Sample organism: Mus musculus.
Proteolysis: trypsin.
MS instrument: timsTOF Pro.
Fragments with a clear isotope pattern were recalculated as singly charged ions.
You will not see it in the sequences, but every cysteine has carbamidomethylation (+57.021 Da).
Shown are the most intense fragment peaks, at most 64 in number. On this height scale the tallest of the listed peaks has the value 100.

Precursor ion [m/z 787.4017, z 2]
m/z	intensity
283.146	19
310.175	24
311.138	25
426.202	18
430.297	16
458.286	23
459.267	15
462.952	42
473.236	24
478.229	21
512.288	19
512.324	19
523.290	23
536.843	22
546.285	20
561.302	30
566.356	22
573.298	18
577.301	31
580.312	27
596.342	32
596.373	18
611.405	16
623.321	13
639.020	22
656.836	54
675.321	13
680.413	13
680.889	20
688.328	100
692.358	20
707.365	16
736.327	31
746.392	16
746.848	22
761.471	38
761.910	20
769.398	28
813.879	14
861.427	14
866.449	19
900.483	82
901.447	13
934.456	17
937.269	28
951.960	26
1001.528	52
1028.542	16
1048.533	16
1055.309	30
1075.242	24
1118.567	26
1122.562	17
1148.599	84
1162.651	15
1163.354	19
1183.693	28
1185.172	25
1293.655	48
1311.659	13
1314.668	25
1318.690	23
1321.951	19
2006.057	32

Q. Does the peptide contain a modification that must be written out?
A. No modifications to list.

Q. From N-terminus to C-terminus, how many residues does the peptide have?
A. Its length is 12 residues.

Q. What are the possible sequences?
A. YVYFTIVTNYYK
Confidence in the match: 99%

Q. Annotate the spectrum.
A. 310.175 y2, 473.236 y3, 688.328 y5, 900.483 y7, 1001.528 y8, 1148.599 y9, 1311.659 y10, 426.202 b3, 1293.655 y10-H2O, 478.229 int VTNY

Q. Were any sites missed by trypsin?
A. No site was missed.